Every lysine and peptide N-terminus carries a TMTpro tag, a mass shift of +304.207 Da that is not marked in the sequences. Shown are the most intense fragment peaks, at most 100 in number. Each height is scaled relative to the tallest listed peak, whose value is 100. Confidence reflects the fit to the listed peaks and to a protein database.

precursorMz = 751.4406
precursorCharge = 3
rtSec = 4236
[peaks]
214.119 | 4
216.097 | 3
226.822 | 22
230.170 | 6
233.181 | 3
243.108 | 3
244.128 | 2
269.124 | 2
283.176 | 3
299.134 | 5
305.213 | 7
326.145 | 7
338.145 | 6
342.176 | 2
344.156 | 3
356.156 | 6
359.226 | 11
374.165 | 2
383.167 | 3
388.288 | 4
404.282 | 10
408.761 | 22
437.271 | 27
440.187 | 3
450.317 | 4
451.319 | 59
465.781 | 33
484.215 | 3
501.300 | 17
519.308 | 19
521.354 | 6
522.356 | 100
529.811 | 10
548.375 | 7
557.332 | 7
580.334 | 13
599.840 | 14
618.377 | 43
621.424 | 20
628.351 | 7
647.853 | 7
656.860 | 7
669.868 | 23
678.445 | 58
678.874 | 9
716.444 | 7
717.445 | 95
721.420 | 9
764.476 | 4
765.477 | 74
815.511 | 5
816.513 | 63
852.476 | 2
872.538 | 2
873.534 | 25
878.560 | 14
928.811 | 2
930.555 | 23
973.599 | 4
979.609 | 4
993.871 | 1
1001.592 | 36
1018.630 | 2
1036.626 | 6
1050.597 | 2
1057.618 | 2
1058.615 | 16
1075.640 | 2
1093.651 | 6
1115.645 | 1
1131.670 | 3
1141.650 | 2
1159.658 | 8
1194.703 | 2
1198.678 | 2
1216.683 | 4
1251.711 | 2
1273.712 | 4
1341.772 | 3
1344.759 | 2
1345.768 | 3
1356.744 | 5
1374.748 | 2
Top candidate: VDVVVGGAGTGGTLSGVAK
Estimated confidence: high, 99%
Alternative assignments: none
Mods: only the fixed ones
Molecular formula: C86[13C]14H172N22[15N]4O31
Mass error: -1.5 ppm
Intensity explained: 69%
Backbone bonds with an ion: 18 of 18
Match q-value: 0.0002
Order taken from the database: none
Fragment assignments: y1+ +K 451.319, y2+ +A 522.356, y3+ +V 621.424, y4+ +G 678.445, y5+ +S 765.477, y6+ +L 878.560, y7+ +T 979.609, y8+ +G 1036.626, y9+ +G 1093.651, y10+ +T 1194.703, y11+ +G 1251.711, b1+ +V 404.282, b2+ +D 519.308, b3+ +V 618.377, b4+ +V 717.445, b5+ +V 816.513, b6+ +G 873.534, b7+ +G 930.555, b8+ +A 1001.592, b9+ +G 1058.615, b10+ +T 1159.658, b11+ +G 1216.683, b12+ +G 1273.712, b13+ +T 1374.748, y9-H2O+ 1075.640, b2-H2O+ 501.300, b10-H2O+ 1141.650, b11-H2O+ 1198.678, b13-H2O+ 1356.744, a8+ 973.599, a10+ 1131.670, internal-VGG 214.119, internal-GTG 216.097, internal-GGAG 243.108, internal-SGV 244.128, intact tag 305.213

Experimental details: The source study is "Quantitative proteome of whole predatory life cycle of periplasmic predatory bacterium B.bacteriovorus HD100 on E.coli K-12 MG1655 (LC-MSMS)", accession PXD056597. The biological material was derived from Bdellovibrio bacteriovorus HD100. Protease for the digest: trypsin. Instrument used: Orbitrap Fusion Lumos.